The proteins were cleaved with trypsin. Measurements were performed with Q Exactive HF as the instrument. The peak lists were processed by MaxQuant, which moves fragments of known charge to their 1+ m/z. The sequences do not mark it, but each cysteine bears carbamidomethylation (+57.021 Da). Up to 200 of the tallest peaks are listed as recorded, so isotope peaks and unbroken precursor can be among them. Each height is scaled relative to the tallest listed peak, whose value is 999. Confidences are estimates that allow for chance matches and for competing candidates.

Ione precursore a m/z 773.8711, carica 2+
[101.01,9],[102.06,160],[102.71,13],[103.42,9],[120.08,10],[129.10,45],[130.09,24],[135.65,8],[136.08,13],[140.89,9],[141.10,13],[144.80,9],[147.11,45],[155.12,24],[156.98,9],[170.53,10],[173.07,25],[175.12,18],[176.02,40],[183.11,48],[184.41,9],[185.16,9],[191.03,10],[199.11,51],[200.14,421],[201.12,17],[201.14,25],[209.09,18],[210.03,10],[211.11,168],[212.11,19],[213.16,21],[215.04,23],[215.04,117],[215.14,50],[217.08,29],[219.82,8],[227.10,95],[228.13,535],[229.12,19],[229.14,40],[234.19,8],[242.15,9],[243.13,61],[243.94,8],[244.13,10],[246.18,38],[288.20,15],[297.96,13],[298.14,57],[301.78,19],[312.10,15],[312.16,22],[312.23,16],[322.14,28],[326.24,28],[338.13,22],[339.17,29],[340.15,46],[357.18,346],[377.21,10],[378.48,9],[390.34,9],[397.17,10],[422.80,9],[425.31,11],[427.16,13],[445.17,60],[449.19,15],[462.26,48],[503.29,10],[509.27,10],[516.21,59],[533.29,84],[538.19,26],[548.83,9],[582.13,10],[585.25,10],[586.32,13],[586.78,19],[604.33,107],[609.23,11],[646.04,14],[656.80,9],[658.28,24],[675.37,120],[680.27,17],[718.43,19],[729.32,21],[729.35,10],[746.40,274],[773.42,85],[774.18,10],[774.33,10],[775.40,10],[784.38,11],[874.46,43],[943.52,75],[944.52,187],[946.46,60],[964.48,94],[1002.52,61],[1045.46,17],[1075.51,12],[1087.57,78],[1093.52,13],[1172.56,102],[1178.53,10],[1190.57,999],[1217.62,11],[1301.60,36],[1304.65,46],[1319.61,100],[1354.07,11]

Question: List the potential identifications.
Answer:
1. NLEPEW[Dioxidation]AAAASEVK (0.90)

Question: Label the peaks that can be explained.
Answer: E immonium (102.06); y1-H2O (129.10); y1-NH3 (130.09); y1 (147.11); EP-CO internal (199.11); a2 (200.14); EV-CO internal (201.12); a2 13C (201.14); EP-H2O internal (209.09); b2-NH3 (211.11); b2-NH3 13C (212.11); LE-CO internal (215.14); SE internal (217.08); EP internal (227.10); b2 (228.13); EV internal (229.12); b2 13C (229.14); LE internal (243.13); y2 (246.18); b3-H2O (339.17); b3-NH3 (340.15); b3 (357.18); PEW[Dioxidation]-H2O internal (427.16); PEW[Dioxidation] internal (445.17); y4 (462.26); PEW[Dioxidation]A internal (516.21); y5 (533.29); y6-H2O (586.32); y11-H2O++ (586.78); y6 (604.33); PEW[Dioxidation]AAA internal (658.28); y7 (675.37); y8 (746.40); y9-H2O (946.46); y9 (964.48); y10-H2O (1075.51); y10 (1093.52); y11-H2O (1172.56); y11 (1190.57); y12-H2O (1301.60); y12 (1319.61)

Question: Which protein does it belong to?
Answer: Protein disulfide-isomerase A6 (PDIA6, Q15084), residues 195 to 208.

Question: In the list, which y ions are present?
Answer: y1, y2, y4, y5, y6, y7, y8, y9, y10, y11 and y12.

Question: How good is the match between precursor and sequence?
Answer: From the calculated m/z, 773.8728, an error of -2.2 ppm follows.

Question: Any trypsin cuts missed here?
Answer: None.